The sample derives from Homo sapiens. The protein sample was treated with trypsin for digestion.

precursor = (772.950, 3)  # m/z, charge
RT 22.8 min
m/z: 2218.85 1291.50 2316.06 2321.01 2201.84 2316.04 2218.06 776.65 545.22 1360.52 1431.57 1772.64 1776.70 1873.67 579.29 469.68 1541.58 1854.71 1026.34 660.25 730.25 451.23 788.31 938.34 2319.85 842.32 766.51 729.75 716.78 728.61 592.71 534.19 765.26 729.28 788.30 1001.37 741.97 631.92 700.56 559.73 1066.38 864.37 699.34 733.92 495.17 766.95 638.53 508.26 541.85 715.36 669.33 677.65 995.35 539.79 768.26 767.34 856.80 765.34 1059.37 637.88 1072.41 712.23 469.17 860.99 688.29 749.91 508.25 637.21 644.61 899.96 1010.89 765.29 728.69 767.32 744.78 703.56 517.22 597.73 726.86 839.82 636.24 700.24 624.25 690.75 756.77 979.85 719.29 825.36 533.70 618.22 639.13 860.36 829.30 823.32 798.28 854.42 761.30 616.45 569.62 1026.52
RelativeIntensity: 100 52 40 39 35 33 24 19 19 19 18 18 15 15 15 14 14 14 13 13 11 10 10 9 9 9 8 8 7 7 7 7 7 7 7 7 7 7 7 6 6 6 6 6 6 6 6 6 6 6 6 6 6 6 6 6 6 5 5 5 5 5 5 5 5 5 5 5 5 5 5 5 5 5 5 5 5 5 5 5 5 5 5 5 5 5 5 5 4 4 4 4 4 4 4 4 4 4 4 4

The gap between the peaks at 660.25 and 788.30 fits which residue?
For a gap of 128.05, the match is glutamine (Q), with residue mass 128.06.

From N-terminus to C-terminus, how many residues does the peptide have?
Length: 19 residues.

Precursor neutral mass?
Neutral mass: 2315.828 Da; formula: (m/z − 1.00728) × 3.

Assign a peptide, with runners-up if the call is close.
AEENTDQAS(+79.97)PQEDY(+79.97)AGFER
ID confidence: 99%

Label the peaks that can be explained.
1291.50 → y10
545.22 → b5
1360.52 → y11-98
1431.57 → y12-98
1772.64 → y14
1873.67 → y15
579.29 → y5
1026.34 → b9
660.25 → b6
730.25 → y11^2 isotope
451.23 → y3
842.32 → b8-17
729.75 → y11^2
765.26 → y12^2
788.30 → b7
1066.38 → y8
766.95 → parent-18^3
469.17 → y7^2
508.25 → y4
517.22 → a5
597.73 → y9^2
756.77 → y12-17^2
533.70 → y8^2
829.30 → y13^2

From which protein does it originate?
Midasin (MDN1, Q9NU22), residues 4530 to 4548.